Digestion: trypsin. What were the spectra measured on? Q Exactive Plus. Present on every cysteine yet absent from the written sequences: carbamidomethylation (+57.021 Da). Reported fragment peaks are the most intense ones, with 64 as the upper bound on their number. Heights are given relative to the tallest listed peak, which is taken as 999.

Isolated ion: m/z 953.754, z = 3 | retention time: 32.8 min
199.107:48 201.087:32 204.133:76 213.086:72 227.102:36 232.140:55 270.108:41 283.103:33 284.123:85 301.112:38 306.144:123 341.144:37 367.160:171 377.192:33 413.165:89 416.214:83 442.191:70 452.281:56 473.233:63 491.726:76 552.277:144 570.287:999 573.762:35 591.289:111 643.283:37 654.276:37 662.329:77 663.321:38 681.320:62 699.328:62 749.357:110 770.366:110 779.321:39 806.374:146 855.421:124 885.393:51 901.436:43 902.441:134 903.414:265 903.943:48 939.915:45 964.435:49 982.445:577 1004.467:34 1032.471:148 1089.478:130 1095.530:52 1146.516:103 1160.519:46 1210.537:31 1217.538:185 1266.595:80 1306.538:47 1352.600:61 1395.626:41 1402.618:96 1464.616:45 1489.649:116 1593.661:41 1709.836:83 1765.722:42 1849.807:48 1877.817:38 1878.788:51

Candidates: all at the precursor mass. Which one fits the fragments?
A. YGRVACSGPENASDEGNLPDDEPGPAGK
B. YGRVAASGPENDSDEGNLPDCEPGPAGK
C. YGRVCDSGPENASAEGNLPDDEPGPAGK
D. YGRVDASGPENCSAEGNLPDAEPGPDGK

D

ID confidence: 99%
Fragment matches: [(204.133, "y2"), (416.214, "y4"), (473.233, "y5"), (570.287, "y6"), (699.328, "y7"), (770.366, "y8"), (885.393, "y9"), (982.445, "y10"), (491.726, "y10²⁺"), (1095.530, "y11"), (1266.595, "y13"), (1395.626, "y14"), (377.192, "b3"), (591.289, "b5"), (662.329, "b6"), (749.357, "b7"), (806.374, "b8"), (1032.471, "b10"), (1146.516, "b11"), (573.762, "b11²⁺"), (1306.538, "b12"), (1464.616, "b14"), (1593.661, "b15"), (1877.817, "b18"), (552.277, "y6-H2O"), (681.320, "y7-H2O"), (964.435, "y10-H2O"), (1849.807, "a18"), (199.107, "PE-CO internal"), (201.087, "AE internal"), (213.086, "PD internal"), (227.102, "PE internal"), (270.108, "GPD internal"), (283.103, "EGN-H2O internal"), (284.123, "GPE internal"), (301.112, "EGN internal"), (341.144, "PEN internal"), (367.160, "PGPD internal"), (413.165, "PDAE internal")]